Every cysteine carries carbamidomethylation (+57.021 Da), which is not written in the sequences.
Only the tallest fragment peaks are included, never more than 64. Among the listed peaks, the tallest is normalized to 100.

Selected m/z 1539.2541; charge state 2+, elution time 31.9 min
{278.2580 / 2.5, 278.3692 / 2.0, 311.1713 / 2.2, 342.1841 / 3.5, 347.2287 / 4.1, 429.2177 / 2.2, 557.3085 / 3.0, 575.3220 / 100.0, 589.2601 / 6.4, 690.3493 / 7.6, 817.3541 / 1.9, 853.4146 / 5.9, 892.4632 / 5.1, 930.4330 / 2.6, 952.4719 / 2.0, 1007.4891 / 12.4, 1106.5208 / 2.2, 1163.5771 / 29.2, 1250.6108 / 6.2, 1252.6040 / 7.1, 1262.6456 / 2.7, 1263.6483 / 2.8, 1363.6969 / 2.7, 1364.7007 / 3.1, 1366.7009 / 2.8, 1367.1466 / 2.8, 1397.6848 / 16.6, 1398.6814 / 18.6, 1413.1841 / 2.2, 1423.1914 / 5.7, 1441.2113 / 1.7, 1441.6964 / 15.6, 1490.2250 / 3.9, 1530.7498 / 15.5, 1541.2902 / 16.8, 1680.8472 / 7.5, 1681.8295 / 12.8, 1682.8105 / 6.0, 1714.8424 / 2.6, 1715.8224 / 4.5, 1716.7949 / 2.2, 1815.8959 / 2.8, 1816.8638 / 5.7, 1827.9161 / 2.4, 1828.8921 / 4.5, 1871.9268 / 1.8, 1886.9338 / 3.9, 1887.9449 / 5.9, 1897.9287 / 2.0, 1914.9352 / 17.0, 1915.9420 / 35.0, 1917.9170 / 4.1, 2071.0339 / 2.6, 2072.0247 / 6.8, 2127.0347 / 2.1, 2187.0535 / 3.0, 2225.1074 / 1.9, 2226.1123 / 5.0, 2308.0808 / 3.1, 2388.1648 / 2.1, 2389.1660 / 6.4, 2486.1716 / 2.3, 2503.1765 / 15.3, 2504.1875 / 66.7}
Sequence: VPGGPNVRDDSGVFPGYTVPNVYDPMISK [99%]
PTMs: none
Intensity explained: 63%
Backbone bonds with an ion: 14 of 28
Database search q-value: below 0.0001
Organism: Myxococcus xanthus
Stretches of unproven order: V1-P2, P5-D9, S11-V13, P15-Y17, P20-N21, P25-M26, I27-K29
Peak labels:
{278.2580 / 2.5 = ?, 278.3692 / 2.0 = ?, 311.1713 / 2.2 = b4, 342.1841 / 3.5 = int PMI, 347.2287 / 4.1 = y3, 429.2177 / 2.2 = int PMIS, 557.3085 / 3.0 = y5-H2O, 575.3220 / 100.0 = y5, 589.2601 / 6.4 = int PNVYD, 690.3493 / 7.6 = y6, 817.3541 / 1.9 = ?, 853.4146 / 5.9 = y7, 892.4632 / 5.1 = b9, 930.4330 / 2.6 = ?, 952.4719 / 2.0 = y8, 1007.4891 / 12.4 = b10, 1106.5208 / 2.2 = ?, 1163.5771 / 29.2 = y10, 1250.6108 / 6.2 = b13, 1252.6040 / 7.1 = ?, 1262.6456 / 2.7 = y11, 1263.6483 / 2.8 = y11 13C, 1363.6969 / 2.7 = y12, 1364.7007 / 3.1 = y12 13C, 1366.7009 / 2.8 = ?, 1367.1466 / 2.8 = ?, 1397.6848 / 16.6 = b14, 1398.6814 / 18.6 = b14 13C, 1413.1841 / 2.2 = ?, 1423.1914 / 5.7 = ?, 1441.2113 / 1.7 = y27^2+, 1441.6964 / 15.6 = ?, 1490.2250 / 3.9 = ?, 1530.7498 / 15.5 = prec-NH3^2+, 1541.2902 / 16.8 = ?, 1680.8472 / 7.5 = y15, 1681.8295 / 12.8 = ?, 1682.8105 / 6.0 = ?, 1714.8424 / 2.6 = ?, 1715.8224 / 4.5 = ?, 1716.7949 / 2.2 = ?, 1815.8959 / 2.8 = ?, 1816.8638 / 5.7 = ?, 1827.9161 / 2.4 = y16, 1828.8921 / 4.5 = ?, 1871.9268 / 1.8 = ?, 1886.9338 / 3.9 = a19, 1887.9449 / 5.9 = a19 13C, 1897.9287 / 2.0 = b19-NH3, 1914.9352 / 17.0 = b19, 1915.9420 / 35.0 = b19 13C, 1917.9170 / 4.1 = ?, 2071.0339 / 2.6 = y19, 2072.0247 / 6.8 = ?, 2127.0347 / 2.1 = ?, 2187.0535 / 3.0 = ?, 2225.1074 / 1.9 = b22, 2226.1123 / 5.0 = ?, 2308.0808 / 3.1 = ?, 2388.1648 / 2.1 = b23, 2389.1660 / 6.4 = ?, 2486.1716 / 2.3 = b24-NH3, 2503.1765 / 15.3 = b24, 2504.1875 / 66.7 = ?}

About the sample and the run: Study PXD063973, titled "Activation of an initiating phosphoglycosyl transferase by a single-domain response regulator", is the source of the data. organism=Myxococcus xanthus DK 1622. Experimental condition: strain: DK1622 background; material: cells. Protease used: trypsin. The instrument in this experiment was Orbitrap Exploris 480; ions were fragmented by HCD.